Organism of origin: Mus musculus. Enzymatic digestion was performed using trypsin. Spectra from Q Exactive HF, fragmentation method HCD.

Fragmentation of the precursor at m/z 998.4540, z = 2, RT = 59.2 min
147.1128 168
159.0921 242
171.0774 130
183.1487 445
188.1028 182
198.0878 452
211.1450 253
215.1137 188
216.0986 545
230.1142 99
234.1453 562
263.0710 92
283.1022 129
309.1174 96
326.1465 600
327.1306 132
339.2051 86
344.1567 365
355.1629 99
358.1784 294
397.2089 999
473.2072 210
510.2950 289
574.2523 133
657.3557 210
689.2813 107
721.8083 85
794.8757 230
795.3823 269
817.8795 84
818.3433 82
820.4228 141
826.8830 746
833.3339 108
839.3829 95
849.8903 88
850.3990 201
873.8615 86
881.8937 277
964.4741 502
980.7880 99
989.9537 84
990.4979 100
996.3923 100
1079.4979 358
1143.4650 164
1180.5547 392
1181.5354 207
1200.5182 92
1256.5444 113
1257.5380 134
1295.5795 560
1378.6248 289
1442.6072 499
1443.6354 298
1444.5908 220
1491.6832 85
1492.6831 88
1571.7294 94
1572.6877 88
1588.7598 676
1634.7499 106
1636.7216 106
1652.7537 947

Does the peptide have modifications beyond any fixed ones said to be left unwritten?
Yes, it bears oxidation on M6.

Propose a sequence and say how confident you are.
1) NTQPIM(+15.99)DTDGSYFIYSK (very high)

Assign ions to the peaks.
y1 147.1128
int PI-CO 183.1487
a2 188.1028
b2-H2O 198.0878
int PI 211.1450
b2 216.0986
int TQ 230.1142
y2 234.1453
int M(+15.99)D 263.0710
b3-H2O 326.1465
b3-NH3 327.1306
int QPI 339.2051
b3 344.1567
int PIM(+15.99) 358.1784
y3 397.2089
int PIM(+15.99)D 473.2072
y4 510.2950
int PIM(+15.99)DT 574.2523
y5 657.3557
int PIM(+15.99)DTD 689.2813
y12++ 721.8083
y14-CH4SO++ 794.8757
y14-CH4SO++ isotope 795.3823
y14-H2O++ 817.8795
y6 820.4228
y14++ 826.8830
y15-H2O++ 881.8937
y8 964.4741
precursor-NH3++ 989.9537
y9 1079.4979
y10 1180.5547
y11 1295.5795
y12-CH4SO 1378.6248
y12 1442.6072
y14-CH4SO 1588.7598
y14-H2O 1634.7499
y14 1652.7537

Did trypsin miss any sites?
None.

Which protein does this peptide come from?
Igh protein (Igh, Q99LC4), residues 409 to 425.